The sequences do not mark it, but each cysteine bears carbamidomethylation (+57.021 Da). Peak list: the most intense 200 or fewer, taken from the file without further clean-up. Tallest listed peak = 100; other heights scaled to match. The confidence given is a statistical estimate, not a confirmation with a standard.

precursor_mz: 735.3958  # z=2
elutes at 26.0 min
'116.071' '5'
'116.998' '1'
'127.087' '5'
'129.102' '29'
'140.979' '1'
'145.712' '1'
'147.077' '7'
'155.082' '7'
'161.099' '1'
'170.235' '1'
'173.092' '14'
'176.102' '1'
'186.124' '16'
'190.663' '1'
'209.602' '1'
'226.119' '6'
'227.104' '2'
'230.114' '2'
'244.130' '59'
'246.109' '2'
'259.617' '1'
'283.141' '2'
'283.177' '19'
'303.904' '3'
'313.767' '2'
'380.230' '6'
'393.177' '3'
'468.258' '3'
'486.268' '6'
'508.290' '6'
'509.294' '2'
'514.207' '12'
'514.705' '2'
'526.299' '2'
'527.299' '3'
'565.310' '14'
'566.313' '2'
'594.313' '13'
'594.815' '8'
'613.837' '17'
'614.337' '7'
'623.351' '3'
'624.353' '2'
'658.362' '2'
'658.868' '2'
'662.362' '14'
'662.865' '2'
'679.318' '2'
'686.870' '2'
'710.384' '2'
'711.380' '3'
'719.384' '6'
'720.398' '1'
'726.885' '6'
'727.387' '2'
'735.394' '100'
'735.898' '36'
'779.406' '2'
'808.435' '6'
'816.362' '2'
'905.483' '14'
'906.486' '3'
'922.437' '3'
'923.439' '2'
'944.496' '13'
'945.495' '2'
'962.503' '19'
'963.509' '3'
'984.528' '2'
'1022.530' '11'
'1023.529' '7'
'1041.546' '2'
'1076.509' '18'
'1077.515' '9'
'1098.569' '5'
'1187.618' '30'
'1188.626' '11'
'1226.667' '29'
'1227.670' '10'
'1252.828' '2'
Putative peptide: PGQPKGPPSPPGQ(deam)PK
Chance of being right: 99%
Formula: C66H104N18O20 | Calculated monoisotopic mass: 1468.7674 Da | Share of listed intensity explained: 49% | Bond coverage: 7 of 14
Identified fragments:
ion	m/z
a2	127.087
y1-H2O	129.102
b2	155.082
b3	283.141
internal PKG	283.177
internal PKGP	380.230
b5	508.290
b5 13C	509.294
b6	565.310
b6 13C	566.313
y13++	658.362
y13++ 13C	658.868
b7	662.362
y14++	686.870
y7	711.380
prec-NH3++	726.885
prec-NH3++ 13C	727.387
prec++	735.394
prec++ 13C	735.898
y8	808.435
y9	905.483
y9 13C	906.486
y10-H2O	944.496
y10-H2O 13C	945.495
y10	962.503
y10 13C	963.509
b11-H2O	1022.530
b11-H2O 13C	1023.529

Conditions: This one is from Homo sapiens. Conditions of this sample: material: stimulated saliva; extract: LysC and trypsin digest; method: nano-LC C18 reversed phase, Q Exactive HF, top12 DDA HCD. Fragmentation by HCD.